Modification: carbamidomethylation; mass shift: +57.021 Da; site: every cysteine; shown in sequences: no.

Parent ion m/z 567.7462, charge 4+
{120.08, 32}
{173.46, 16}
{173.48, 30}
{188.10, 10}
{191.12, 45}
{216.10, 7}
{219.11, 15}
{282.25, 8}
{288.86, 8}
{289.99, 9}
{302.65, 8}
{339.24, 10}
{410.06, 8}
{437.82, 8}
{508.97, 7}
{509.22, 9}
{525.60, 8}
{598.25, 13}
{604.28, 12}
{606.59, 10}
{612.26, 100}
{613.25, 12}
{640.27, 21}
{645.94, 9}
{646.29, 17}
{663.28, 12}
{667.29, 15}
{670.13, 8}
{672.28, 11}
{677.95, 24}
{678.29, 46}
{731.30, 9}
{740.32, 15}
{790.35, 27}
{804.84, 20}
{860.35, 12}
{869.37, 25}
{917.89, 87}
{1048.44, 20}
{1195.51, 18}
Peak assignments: y4 604.28 | y4 2+ 302.65 | y6 +GE 790.35 | y8 +EE 1048.44 | y9 +F 1195.51 | y9 2+ 598.25 | y11 2+ +FH 740.32 | y12 2+ +E 804.84 | y13 2+ +E 869.37 | y14 2+ +P 917.89 | y14 3+ 612.26 | y15 3+ +T 645.94 | b2 +AF 219.11 | y13-H2O 2+ 860.35 | b12-NH3 2+ 731.30 | a2 191.12 | internal NT-CO 188.10 | internal NT 216.10 | internal PEEFH 640.27 | imm. F 120.08
Assignment: AFNTPEEFHFEEGEYHER
Estimated confidence: secure, 99%
Alternative assignments: none
Share of listed intensity explained: 64%
Cleavages seen: 10 of 17
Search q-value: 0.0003
Protein: Eukaryotic translation initiation factor 3 subunit B (tif302, B6K7M8)
Position in protein: 133-150
Organism: Schizosaccharomyces japonicus
Neutral mass: 2266.956 Da
Order taken from the database: A1-F2, F8-H9, G13-E14, Y15-R18

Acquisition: The sample comes from Schizosaccharomyces japonicus. Recorded for this sample: material: vegetative cells; genotype: Pab2-TurboID fusion; treatment: bait: Pab2-TurboID proximity labeling; extract: streptavidin enrichment of biotinylated proteins. The protein sample was treated with trypsin for digestion. Acquired on Orbitrap Fusion with HCD.